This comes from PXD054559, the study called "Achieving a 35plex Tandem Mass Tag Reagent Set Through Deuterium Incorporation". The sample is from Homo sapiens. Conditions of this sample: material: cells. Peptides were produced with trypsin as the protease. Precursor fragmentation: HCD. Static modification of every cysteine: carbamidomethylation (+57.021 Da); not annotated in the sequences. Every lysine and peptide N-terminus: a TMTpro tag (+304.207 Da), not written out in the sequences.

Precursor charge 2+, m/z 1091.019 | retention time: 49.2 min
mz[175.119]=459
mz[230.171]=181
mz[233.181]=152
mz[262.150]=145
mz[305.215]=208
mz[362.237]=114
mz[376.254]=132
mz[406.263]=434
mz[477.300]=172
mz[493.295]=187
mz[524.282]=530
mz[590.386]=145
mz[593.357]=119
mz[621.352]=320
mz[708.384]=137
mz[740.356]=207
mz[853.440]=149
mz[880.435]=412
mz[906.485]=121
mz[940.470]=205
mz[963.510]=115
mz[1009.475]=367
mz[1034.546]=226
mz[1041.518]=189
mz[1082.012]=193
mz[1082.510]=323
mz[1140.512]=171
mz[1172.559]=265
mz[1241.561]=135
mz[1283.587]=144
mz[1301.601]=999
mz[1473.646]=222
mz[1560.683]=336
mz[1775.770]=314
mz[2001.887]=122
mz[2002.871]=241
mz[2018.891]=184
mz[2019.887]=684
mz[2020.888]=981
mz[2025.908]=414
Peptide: TSQSGDEMTSLSEYVSR (high, 99%)
Chemical formula: C83[13C]7H146N22[15N]2O36S
Explained intensity: 64%
Cleavages seen: 13 of 16
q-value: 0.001
Protein match: Heat shock protein HSP 90-beta (HSP90AB1, P08238)
Organism: Homo sapiens
Observed mass: 2180.023 Da
Marked peaks: y1 +R (175.119); y2 +S (262.150); y4 +YV (524.282); y6 +SE (740.356); y7 +L (853.440); y8 +S (940.470); y9 +T (1041.518); y10 +M (1172.559); y11 +E (1301.601); y13 +GD (1473.646); y14 +S (1560.683); y16 +SQ (1775.770); b1 +T (406.263); b2 +S (493.295); b3 +Q (621.352); b4 +S (708.384); b6 +GD (880.435); b7 +E (1009.475); b8 +M (1140.512); b9 +T (1241.561); y11-H2O (1283.587); a3 (593.357); parent-H2O^2 (1082.012); parent-NH3^2 (1082.510); intact tag (305.215)